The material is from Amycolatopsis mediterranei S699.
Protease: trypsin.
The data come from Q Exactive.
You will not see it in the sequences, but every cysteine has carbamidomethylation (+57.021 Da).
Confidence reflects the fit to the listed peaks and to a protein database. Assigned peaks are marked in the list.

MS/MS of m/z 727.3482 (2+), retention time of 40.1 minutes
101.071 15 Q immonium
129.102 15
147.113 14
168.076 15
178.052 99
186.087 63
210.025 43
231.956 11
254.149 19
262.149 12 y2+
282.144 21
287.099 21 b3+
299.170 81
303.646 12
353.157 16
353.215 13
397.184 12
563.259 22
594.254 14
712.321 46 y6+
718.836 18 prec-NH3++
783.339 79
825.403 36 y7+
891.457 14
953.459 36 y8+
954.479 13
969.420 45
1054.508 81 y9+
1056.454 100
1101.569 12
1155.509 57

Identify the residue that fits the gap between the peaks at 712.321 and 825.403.
Gap 113.082: leucine or isoleucine (L/I), residue mass 113.084.

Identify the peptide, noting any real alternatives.
GDNLTQLSEYASR [very strong]

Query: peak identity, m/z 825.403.
Peak at m/z 825.403, assigned y7+: the last 7 residues (LSEYASR), charge 1+.

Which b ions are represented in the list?
b3.

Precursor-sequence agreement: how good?
From the calculated m/z, 727.3495, an error of -1.8 ppm follows.

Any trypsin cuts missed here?
Zero missed sites.